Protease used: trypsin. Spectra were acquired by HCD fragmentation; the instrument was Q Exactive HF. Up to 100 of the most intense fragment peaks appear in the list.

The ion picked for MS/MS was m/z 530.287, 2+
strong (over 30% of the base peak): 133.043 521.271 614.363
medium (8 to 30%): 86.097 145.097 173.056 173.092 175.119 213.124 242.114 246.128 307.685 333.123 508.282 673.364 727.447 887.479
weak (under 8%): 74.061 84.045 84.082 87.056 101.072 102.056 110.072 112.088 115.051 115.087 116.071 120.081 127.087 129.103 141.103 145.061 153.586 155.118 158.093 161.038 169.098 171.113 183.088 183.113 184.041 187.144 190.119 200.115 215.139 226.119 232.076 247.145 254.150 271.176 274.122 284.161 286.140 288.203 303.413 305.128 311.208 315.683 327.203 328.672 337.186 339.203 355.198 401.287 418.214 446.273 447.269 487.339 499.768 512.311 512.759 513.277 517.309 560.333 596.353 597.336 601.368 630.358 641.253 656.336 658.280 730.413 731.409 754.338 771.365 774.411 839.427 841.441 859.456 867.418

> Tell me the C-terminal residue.
Residue: arginine (R).

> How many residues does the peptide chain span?
It has 10 residues.

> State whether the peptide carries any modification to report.
Yes, the peptide carries carbamidomethylation on C3.

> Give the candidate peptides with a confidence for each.
TAC[+57.0215]IPAGLTR, probability 98%

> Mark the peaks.
y1 +R: 175.119
y4 +GLT: 446.273
y5 +A: 517.309
y6 +P: 614.363
y6^2: 307.685
y7 +I: 727.447
y8 +C[+57.0215]: 887.479
b2 +TA: 173.092
b3 +C[+57.0215]: 333.123
y1-NH3: 158.093
y6-H2O: 596.353
y6-NH3: 597.336
a1: 74.061
a2: 145.097
a3: 305.128
internal PA-CO: 141.103
internal PA: 169.098
internal GL: 171.113
internal LT-CO: 187.144
internal LT: 215.139
internal PAG: 226.119
internal AC[+57.0215]: 232.076
internal C[+57.0215]I-CO: 246.128
internal C[+57.0215]I: 274.122
internal IPAG: 339.203
L/I immonium: 86.097
R-NH3 immonium: 112.088
C(cam) immonium: 133.043

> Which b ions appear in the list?
b2 and b3.